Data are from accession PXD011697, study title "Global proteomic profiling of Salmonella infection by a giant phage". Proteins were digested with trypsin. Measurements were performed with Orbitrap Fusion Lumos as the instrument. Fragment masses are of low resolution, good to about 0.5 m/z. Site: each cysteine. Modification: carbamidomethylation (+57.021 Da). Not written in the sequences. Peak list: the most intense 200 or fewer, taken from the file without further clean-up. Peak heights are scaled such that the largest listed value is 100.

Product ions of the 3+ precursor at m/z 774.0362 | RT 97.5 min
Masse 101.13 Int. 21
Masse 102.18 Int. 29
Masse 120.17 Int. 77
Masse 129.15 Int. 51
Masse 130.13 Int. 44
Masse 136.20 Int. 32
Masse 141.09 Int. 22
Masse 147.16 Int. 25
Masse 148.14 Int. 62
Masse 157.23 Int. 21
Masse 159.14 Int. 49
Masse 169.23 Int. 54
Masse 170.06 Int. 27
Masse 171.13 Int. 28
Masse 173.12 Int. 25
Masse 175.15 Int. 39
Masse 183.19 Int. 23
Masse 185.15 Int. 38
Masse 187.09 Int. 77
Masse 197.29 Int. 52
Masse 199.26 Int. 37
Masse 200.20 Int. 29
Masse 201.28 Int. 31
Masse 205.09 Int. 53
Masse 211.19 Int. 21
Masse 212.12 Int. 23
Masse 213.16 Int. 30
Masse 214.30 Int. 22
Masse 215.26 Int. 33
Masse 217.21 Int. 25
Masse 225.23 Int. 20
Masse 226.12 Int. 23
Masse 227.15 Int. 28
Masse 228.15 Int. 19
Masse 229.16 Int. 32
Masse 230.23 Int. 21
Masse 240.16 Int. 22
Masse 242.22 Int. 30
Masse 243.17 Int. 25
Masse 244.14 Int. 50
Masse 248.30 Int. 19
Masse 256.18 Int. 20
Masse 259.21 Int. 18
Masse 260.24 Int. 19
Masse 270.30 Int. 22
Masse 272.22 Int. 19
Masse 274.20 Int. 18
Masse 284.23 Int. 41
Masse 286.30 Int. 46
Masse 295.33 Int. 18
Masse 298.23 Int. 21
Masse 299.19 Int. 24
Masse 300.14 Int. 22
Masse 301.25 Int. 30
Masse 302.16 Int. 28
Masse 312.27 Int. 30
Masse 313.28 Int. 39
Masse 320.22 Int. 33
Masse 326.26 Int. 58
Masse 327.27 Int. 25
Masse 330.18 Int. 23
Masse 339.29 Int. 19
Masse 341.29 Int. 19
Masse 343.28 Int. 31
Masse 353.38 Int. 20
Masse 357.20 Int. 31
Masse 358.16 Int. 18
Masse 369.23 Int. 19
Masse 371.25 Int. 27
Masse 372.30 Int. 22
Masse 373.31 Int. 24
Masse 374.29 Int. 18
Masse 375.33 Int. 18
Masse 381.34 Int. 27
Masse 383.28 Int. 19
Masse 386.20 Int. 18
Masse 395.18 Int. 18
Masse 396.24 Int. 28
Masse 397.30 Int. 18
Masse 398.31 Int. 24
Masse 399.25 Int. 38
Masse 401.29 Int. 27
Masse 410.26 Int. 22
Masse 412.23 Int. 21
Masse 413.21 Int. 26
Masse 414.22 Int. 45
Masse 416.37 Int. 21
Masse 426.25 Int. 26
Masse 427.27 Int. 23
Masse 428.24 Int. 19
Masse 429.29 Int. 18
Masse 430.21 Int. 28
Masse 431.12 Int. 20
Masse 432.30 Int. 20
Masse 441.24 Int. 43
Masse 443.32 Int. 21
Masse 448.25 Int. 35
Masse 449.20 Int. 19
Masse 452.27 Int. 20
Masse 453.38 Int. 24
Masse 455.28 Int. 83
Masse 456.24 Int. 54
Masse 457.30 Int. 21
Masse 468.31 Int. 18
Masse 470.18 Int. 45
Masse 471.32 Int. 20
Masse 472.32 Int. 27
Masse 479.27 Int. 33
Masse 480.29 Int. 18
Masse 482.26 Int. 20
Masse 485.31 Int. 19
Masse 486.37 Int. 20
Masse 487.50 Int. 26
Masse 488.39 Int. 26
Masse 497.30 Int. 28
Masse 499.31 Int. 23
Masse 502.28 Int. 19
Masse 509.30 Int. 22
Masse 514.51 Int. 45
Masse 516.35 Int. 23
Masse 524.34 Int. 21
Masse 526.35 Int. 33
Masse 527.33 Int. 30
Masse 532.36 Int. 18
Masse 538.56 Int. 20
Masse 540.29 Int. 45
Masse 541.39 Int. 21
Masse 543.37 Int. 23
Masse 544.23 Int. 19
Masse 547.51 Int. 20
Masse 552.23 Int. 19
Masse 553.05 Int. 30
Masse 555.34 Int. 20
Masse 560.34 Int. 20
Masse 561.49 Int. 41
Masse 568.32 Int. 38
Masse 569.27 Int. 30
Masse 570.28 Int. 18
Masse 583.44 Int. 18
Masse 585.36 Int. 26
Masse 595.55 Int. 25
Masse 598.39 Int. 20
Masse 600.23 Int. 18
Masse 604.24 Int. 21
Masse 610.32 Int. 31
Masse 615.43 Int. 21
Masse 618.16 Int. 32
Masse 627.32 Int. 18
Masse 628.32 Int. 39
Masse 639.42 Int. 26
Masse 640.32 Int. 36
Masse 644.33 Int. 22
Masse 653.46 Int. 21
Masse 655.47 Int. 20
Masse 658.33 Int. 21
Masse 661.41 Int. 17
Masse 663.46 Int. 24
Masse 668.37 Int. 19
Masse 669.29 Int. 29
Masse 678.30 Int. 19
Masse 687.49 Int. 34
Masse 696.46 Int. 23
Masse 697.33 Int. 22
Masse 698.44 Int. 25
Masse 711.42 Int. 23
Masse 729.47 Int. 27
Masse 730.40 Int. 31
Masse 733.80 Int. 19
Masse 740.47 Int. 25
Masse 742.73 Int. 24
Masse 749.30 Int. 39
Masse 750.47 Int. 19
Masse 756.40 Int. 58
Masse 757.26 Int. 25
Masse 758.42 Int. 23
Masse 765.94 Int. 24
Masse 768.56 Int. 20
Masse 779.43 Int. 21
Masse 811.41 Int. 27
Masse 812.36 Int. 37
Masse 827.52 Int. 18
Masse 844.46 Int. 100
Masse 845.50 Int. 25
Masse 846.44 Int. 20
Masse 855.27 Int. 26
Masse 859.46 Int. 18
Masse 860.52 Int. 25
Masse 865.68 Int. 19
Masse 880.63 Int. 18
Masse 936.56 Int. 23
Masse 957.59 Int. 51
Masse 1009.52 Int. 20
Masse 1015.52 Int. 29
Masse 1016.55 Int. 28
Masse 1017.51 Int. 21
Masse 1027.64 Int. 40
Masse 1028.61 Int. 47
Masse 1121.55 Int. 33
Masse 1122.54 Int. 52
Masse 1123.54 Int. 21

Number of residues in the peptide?
Peptide length = 20 residues.

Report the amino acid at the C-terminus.
Glutamate [E].

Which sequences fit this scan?
QKLDSWFSELAPVEEIQDGE
P(correct): 99%

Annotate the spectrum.
101.13 a1, 120.17 immonium F, 129.15 b2++, 148.14 y1, 159.14 immonium W, 205.09 y2, 229.16 a2, 320.22 y3, 448.25 y4, 485.31 b4, 561.49 y5 or b9++, 618.16 b10++, 653.46 b11++, 880.63 b15++, 1015.52 y9, 1121.55 b9